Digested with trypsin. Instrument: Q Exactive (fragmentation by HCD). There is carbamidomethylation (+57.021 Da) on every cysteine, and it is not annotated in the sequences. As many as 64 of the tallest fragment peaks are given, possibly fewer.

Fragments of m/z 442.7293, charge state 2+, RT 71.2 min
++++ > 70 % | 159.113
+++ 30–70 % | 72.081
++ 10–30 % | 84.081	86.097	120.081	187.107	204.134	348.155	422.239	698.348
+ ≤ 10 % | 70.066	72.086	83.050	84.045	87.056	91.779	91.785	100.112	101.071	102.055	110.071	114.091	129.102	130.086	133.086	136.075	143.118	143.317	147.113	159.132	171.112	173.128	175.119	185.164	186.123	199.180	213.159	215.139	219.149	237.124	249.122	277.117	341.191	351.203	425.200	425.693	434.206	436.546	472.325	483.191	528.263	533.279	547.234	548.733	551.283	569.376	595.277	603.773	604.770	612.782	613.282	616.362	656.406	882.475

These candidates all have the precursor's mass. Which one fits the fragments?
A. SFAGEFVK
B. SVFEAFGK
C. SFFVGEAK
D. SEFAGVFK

B = SVFEAFGK. For the b and y ions, the match counts are 1 for A, 7 for B, 1 for C and 1 for D.

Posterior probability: 0.99
Ions assigned: [(72.081, "imm(V)"), (84.045, "imm(E-H2O)"), (84.081, "imm(K-NH3)"), (102.055, "imm(E)"), (120.081, "imm(F)"), (129.102, "y(1)-H2O"), (130.086, "y(1)-NH3"), (147.113, "y(1)"), (159.113, "a(2)"), (186.123, "y(2)-H2O"), (187.107, "b(2)"), (204.134, "y(2)"), (249.122, "int. FE-CO"), (277.117, "int. FE"), (348.155, "int. FEA"), (351.203, "y(3)"), (422.239, "y(4)"), (551.283, "y(5)"), (698.348, "y(6)")]